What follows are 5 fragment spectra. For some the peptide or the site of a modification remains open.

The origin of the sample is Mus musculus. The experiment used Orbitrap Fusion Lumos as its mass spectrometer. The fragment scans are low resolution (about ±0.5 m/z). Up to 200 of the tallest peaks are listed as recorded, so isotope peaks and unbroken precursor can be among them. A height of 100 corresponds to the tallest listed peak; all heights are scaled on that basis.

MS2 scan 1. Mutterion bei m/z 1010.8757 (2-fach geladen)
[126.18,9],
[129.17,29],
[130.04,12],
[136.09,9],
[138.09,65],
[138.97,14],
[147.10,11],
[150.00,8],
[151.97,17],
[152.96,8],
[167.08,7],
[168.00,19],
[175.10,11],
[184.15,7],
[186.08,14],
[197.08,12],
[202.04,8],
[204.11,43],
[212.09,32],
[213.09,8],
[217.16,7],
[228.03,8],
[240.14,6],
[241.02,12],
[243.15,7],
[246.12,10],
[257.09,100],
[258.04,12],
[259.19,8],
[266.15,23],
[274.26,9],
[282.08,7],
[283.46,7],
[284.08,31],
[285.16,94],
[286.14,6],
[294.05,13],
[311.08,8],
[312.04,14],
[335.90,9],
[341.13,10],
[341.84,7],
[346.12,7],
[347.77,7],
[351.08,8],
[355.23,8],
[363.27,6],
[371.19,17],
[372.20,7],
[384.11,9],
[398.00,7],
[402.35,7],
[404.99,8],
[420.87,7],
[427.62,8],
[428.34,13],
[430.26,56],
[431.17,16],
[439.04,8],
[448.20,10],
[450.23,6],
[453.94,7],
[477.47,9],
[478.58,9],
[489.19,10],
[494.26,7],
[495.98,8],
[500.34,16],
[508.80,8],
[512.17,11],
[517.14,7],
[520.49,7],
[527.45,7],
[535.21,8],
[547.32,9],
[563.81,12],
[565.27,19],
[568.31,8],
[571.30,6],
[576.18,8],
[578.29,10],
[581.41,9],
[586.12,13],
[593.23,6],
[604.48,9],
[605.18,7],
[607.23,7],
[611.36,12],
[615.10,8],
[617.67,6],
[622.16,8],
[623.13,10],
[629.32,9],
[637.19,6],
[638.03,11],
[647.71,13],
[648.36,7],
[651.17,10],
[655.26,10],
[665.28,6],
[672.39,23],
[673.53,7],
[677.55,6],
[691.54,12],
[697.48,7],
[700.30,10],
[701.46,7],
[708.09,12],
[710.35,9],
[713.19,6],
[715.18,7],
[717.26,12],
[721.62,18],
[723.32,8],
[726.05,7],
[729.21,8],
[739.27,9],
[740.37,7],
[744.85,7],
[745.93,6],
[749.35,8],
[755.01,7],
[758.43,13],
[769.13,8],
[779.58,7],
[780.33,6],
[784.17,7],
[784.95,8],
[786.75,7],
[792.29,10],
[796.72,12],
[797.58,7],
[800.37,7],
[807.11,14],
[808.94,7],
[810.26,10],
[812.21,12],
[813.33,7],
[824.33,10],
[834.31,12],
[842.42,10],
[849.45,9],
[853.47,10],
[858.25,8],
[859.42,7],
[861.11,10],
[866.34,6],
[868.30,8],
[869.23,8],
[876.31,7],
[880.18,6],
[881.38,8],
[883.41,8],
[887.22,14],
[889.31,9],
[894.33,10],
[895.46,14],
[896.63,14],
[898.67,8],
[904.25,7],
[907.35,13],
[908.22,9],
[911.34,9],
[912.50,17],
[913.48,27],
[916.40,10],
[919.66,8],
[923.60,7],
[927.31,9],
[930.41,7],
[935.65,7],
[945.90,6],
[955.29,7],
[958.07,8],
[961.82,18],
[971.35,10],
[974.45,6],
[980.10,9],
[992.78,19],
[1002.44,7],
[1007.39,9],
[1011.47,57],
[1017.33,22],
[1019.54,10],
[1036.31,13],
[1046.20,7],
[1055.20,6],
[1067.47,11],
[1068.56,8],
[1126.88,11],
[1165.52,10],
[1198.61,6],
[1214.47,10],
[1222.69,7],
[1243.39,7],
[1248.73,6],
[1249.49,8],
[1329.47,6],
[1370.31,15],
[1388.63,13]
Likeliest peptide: HFYSSS(ph)ESEEEEESHK
How sure: 40%
Not ruled out: HFYSSSES(ph)EEEEESHK, 30%; HFYS(ph)SSESEEEEESHK, 20%; HFYSS(ph)SESEEEEESHK, 5%
Same sequence; the site is what is uncertain.
From protein: SH3-containing GRB2-like protein 3-interacting protein 1 (Sgip1, Q8VD37); Protein positions: 100-115; Protein's organism: Mus musculus
Explained peaks (best match): y1 (147.10), y2 (284.08), y3 (371.19), y4 (500.34), y5 (629.32), y6 (758.43), y7 (887.22), b2 (285.16), b3 (448.20), b4 (535.21), b5 (622.16), y1-H2O (129.17), y2-H2O (266.15), y12-H3PO4 (1388.63), b3-H2O (430.26), b4-H2O (517.14), b8-H3PO4 (907.35), b9-H3PO4 (1036.31), b10-H3PO4 (1165.52), a2 (257.09), imm. Y (136.09), b3-H2O isotope (431.17), b8-H3PO4 isotope (908.22)

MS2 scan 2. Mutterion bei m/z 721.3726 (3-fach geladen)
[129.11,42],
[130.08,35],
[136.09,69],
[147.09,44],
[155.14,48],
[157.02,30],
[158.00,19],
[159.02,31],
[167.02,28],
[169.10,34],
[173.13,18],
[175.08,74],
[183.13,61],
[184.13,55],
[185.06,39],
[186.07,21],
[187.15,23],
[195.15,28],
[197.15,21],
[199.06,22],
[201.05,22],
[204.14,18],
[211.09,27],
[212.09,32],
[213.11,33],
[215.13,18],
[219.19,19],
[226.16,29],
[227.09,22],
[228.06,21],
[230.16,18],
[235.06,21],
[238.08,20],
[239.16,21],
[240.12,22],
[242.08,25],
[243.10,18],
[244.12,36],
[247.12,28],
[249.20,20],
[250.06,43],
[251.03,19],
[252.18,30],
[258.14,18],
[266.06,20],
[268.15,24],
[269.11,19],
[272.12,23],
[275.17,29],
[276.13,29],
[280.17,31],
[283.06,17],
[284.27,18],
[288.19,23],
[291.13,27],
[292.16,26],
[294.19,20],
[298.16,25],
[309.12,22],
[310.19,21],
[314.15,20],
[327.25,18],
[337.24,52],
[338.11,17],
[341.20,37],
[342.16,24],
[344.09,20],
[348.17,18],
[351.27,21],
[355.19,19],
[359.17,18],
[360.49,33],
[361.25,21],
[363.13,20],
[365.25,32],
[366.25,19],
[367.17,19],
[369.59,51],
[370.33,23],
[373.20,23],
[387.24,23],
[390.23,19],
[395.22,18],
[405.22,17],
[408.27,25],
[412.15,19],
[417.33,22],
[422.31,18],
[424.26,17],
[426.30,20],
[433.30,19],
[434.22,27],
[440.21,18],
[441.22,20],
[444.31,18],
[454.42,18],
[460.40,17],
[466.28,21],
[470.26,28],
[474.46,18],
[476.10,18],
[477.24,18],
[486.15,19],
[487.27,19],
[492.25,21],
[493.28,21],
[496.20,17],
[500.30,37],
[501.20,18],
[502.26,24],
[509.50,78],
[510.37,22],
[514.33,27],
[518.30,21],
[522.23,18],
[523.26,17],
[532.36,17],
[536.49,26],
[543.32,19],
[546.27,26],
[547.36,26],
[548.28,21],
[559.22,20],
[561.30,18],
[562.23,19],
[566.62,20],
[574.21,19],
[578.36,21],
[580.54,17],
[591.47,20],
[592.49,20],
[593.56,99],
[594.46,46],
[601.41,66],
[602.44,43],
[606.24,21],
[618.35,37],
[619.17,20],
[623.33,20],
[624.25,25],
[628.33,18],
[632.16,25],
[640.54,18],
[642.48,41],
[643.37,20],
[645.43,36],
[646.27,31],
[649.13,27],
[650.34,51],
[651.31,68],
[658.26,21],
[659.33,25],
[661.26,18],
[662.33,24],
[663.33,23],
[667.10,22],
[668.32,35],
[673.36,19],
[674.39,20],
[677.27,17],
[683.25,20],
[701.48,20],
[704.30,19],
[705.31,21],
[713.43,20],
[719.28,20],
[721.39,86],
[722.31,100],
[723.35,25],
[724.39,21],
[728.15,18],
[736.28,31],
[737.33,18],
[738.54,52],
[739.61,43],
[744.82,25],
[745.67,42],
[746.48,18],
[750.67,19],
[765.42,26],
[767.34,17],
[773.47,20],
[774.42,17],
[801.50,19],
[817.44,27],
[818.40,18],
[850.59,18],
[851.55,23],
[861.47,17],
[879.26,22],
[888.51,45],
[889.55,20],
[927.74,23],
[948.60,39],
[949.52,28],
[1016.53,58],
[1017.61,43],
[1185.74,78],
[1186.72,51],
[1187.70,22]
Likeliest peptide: NPPGPISSEPAS(ph)PLHTIVIR
How sure: 95%
Modifications: phosphorylation on S12; From protein: SLIT-ROBO Rho GTPase-activating protein 3 (Srgap3, Q812A2); Protein positions: 1000-1019; Protein's organism: Mus musculus; Residues the ladder does not order: N1-P2, G4-E9, P10-S12
Explained peaks: y1 (175.08), y2 (288.19), y3 (387.24), y4 (500.30), y5 (601.41), y6 (738.54), y7 (851.55), y8 (948.60), y11 2+ (642.48), y17 2+ (927.74), y18 3+ (651.31), b2 (212.09), b3 (309.12), b17 2+ (888.51), y8 isotope (949.52)

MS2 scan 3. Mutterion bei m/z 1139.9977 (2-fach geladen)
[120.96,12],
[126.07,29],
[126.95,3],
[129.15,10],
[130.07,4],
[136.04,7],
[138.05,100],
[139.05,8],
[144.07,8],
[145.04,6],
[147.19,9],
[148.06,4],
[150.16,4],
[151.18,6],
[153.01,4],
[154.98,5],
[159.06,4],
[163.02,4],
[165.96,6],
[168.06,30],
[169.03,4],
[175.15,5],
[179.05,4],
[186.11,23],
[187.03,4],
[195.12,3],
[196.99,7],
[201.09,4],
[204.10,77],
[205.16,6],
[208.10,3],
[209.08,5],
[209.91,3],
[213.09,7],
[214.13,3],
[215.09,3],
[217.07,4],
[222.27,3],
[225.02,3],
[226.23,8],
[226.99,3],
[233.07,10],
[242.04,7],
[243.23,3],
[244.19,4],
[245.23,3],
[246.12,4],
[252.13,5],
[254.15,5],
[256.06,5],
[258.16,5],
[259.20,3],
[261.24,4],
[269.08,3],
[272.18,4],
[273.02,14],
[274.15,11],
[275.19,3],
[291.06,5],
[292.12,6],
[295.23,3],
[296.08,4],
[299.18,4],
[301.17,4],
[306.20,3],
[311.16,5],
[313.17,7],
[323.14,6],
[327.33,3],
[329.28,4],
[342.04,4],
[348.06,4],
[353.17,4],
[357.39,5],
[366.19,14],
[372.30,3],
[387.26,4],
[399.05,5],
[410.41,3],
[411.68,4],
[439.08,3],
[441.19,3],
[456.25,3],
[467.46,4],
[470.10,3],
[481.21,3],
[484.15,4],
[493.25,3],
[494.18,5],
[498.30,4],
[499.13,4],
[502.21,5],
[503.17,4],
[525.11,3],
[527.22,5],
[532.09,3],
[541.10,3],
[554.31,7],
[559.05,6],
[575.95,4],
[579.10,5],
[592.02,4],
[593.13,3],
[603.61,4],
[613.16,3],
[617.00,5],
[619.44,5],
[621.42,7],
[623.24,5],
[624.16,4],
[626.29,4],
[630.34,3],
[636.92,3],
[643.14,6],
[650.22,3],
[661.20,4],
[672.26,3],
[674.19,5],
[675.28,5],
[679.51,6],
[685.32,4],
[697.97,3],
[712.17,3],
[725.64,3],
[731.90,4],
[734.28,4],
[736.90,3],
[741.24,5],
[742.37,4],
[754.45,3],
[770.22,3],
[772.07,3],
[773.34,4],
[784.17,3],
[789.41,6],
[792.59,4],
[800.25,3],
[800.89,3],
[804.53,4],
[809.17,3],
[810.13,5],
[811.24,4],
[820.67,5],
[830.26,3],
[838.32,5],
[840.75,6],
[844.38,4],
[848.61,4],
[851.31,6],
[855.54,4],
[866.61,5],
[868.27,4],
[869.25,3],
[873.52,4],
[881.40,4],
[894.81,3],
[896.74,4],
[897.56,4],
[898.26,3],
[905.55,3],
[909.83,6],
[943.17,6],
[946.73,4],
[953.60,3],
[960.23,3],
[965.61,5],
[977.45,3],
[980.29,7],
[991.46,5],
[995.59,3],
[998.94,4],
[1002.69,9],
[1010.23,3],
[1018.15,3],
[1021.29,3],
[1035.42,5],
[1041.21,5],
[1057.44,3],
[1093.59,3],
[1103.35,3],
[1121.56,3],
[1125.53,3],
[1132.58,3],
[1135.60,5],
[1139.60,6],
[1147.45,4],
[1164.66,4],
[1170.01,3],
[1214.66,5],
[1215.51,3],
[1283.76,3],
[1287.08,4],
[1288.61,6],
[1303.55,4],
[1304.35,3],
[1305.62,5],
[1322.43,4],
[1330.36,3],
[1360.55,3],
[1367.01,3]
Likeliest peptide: unidentified

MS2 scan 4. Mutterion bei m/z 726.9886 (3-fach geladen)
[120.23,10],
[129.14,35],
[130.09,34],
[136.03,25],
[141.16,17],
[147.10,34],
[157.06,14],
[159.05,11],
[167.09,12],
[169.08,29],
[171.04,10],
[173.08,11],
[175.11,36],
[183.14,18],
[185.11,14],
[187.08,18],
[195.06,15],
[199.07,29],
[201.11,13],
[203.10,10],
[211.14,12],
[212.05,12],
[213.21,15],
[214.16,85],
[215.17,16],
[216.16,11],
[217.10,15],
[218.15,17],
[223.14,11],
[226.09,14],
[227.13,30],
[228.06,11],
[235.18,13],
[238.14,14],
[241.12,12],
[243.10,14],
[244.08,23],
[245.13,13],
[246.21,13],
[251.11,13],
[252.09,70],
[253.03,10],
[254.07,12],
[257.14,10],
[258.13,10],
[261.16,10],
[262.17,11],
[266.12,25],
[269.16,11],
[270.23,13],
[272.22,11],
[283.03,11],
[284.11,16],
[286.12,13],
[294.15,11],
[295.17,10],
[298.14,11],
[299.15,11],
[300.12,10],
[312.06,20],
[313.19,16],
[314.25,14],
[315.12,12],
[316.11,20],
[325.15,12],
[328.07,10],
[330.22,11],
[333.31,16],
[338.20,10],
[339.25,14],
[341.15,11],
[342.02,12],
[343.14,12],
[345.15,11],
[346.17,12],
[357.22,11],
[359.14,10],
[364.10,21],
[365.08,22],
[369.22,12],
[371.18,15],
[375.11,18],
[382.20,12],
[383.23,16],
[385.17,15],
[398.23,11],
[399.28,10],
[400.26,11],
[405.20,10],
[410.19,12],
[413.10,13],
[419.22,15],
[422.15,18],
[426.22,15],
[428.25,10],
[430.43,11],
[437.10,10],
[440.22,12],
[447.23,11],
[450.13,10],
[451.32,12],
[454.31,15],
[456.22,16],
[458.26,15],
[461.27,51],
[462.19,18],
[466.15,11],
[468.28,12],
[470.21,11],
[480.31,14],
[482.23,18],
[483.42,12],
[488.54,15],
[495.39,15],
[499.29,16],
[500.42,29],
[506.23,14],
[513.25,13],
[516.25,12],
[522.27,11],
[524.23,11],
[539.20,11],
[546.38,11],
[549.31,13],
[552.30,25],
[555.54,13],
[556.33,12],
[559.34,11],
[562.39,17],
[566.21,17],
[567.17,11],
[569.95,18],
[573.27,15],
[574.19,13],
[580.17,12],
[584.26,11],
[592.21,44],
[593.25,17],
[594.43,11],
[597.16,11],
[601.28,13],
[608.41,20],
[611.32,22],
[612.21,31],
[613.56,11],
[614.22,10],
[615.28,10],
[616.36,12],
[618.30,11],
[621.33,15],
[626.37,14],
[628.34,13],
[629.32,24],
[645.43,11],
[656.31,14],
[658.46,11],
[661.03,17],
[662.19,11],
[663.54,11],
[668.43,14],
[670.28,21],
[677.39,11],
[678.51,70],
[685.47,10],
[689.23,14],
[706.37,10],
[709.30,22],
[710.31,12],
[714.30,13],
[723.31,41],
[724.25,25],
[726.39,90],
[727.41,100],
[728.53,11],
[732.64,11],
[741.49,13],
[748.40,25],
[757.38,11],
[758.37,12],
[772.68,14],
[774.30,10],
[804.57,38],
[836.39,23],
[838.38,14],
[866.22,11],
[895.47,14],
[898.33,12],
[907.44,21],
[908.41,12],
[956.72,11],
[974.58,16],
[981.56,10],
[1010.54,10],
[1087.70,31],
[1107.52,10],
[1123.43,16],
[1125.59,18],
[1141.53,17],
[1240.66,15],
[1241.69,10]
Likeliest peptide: KSS(ph)LDLNSSEMAIMMGADAK
How sure: 70%
Not ruled out: KS(ph)SLDLNSSEMAIMMGADAK, 25%
Same sequence; the site is what is uncertain.
From protein: DENN domain-containing protein 4C (Dennd4c, A6H8H2); Protein positions: 1056-1075; Protein's organism: Mus musculus
Explained peaks (best match): y1 (147.10), y2 (218.15), y5 (461.27), y6 (592.21), y7 (723.31), y8 (836.39), y9 (907.44), y11 2+ (584.26), b5 (611.32), b7 (838.38), b10 (1141.53), b18 2+ (981.56), y1-H2O (129.14), b2-NH3 (199.07), b3-H2O (365.08), b4-H3PO4 (398.23), b5-H3PO4 (513.25), b6-H3PO4 (626.37), y5 isotope (462.19)

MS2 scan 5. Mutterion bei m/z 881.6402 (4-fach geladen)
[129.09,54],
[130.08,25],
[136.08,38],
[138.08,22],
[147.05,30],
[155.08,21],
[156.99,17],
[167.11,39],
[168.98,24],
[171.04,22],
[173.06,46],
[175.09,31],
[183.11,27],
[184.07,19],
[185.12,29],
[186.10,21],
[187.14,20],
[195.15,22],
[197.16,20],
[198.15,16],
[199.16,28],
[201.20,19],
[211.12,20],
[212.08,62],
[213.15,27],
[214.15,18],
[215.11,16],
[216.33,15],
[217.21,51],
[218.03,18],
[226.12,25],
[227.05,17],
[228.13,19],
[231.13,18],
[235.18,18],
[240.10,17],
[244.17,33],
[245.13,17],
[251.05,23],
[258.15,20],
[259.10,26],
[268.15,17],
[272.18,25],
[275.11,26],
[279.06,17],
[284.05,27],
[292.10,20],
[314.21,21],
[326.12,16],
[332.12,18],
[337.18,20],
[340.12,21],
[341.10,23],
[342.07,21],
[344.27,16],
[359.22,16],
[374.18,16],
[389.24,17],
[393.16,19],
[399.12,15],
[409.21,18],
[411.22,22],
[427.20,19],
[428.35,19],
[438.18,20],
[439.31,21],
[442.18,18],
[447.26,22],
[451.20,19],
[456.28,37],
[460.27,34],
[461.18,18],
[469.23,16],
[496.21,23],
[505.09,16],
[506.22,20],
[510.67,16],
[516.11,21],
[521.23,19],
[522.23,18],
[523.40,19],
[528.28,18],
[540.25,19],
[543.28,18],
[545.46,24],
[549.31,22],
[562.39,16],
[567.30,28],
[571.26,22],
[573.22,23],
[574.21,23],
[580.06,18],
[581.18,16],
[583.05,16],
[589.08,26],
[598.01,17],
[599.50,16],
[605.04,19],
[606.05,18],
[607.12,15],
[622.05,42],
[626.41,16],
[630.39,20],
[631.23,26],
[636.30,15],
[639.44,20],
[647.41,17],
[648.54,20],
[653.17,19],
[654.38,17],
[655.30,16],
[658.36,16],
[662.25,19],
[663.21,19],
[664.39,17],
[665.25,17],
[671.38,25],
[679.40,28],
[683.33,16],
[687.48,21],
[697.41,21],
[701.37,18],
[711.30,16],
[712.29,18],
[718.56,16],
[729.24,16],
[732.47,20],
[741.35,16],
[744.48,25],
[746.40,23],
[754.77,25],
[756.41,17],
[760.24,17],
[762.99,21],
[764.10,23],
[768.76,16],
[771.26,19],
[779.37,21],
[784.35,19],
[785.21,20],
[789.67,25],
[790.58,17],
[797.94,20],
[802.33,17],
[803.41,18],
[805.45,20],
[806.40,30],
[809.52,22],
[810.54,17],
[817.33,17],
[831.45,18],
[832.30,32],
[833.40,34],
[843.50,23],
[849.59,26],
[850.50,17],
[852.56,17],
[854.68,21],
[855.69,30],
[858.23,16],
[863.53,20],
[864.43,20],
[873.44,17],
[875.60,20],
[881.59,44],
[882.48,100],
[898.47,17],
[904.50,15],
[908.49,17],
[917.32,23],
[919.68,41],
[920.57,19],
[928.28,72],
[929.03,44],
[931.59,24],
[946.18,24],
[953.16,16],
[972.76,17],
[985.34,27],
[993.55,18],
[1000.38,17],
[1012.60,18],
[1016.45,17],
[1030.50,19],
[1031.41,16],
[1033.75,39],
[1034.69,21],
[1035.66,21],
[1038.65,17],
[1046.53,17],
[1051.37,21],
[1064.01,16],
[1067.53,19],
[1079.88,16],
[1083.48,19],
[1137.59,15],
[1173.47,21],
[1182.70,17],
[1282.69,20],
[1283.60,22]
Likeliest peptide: GDADTKDES(ph)EETVPNPFSQLTDQELEEYKK at M+1
How sure: 55%
Not ruled out: GDADTKDESEET(ph)VPNPFSQLTDQELEEYKK at M+1, 35%
Same sequence; the site is what is uncertain.
From protein: Beta-adducin (Add2, Q9QYB8); Protein positions: 541-570; Protein's organism: Mus musculus
Explained peaks (best match): y1 (147.05), y2 (275.11), y3 (438.18), y4 (567.30), y6 (809.52), y10 (1282.69), y15 2+ (928.28), y17 2+ (1033.75), b2 (173.06), b3 (244.17), b8 (832.30), b18 2+ (1000.38), y1-H2O (129.09), y2-NH3 (258.15), b2-H2O (155.08), b3-H2O (226.12), b5-H2O (442.18), imm. Y (136.08)